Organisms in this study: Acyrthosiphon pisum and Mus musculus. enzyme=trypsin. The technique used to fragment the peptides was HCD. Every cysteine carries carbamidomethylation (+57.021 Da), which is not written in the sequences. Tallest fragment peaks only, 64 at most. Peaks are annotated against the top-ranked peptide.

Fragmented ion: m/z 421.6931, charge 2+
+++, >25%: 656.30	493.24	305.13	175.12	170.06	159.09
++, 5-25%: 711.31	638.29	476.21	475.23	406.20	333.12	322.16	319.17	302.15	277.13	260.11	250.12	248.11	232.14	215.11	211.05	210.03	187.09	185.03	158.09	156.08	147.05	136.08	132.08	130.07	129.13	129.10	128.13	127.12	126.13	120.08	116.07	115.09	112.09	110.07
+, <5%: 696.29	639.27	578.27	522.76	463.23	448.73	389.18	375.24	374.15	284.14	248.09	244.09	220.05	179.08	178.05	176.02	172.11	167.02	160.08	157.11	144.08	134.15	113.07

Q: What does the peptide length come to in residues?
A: Residues: 7.

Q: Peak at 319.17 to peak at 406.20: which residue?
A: It works out to 87.03, which fits serine (S) (residue mass 87.03).

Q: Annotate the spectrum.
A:
175.12,y1
232.14,y2
319.17,y3
406.20,y4
493.24,y5
656.30,y6
157.11,y1-H2O
158.09,y1-NH3
215.11,y2-NH3
302.15,y3-NH3
389.18,y4-NH3
475.23,y5-H2O
476.21,y5-NH3
638.29,y6-H2O
639.27,y6-NH3
322.16,a2
112.09,immonium R-NH3
136.08,immonium Y
159.09,immonium W

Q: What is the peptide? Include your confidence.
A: WYSSSGR
Chance of being right: 99%

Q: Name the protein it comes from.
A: Solute carrier family 22 member 6 (Slc22a6, Q8VC69, Mus musculus), residues 268 to 274.

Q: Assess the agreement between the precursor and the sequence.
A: The expected m/z is 421.6932, making the error -0.3 ppm.

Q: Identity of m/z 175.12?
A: m/z 175.12 corresponds to y1, i.e. the last residue (R), charge 1+.

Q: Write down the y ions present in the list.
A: y1, y2, y3, y4, y5 and y6.